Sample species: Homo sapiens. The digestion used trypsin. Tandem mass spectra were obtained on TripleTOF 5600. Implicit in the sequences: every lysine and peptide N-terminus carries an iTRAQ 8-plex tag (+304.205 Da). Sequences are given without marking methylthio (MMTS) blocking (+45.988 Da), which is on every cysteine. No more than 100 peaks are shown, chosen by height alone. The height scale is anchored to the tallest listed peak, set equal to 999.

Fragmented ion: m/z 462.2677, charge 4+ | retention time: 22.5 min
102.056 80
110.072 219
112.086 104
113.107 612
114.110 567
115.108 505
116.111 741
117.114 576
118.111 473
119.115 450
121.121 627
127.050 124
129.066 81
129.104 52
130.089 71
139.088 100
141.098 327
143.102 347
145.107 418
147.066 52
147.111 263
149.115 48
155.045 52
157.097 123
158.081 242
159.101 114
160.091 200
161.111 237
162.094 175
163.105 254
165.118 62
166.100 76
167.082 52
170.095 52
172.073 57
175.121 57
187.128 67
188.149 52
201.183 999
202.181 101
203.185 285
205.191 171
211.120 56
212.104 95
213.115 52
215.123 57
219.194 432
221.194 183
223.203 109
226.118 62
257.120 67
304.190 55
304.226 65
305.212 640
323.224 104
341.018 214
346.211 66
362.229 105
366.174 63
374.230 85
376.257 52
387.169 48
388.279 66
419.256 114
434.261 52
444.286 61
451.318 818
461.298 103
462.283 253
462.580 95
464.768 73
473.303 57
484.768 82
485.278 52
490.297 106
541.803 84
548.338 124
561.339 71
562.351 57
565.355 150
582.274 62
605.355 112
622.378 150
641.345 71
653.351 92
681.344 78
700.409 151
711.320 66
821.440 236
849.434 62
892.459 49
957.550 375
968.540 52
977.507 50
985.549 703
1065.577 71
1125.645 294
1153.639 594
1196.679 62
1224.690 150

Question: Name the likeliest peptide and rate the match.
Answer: GGAARPNGPAAGNK [99%]

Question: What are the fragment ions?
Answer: 451.318 is y1; 116.111 is reporter; 985.549 is b8; 305.212 is tag ion; 121.121 is reporter; 113.107 is reporter; 1153.639 is b10; 117.114 is reporter; 114.110 is reporter; 115.108 is reporter; 118.111 is reporter; 119.115 is reporter; 957.550 is a8; 1125.645 is a10; 700.409 is b5-NH3; 565.355 is y2; 1224.690 is b11; 622.378 is y3; 548.338 is y2-NH3; 419.256 is b2; 605.355 is y3-NH3; 490.297 is b3; 362.229 is b1; 112.086 is imm. R-NH3; 541.803 is b9²⁺; 484.768 is b8-NH3²⁺; 464.768 is b7²⁺; 561.339 is b4; 1065.577 is b9-NH3; 641.345 is b12²⁺; 226.118 is int. GPA; 1196.679 is a11; 968.540 is b8-NH3

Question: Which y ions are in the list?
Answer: y1, y2 and y3.

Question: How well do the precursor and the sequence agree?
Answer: Referenced to the computed m/z of 462.2680, the error is -0.7 ppm.

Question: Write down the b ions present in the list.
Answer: b1, b2, b3, b4, b7, b8, b9, b10, b11 and b12.

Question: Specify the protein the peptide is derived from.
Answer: Ras-related protein Rab-5C (RAB5C, P51148), residues 5 to 18.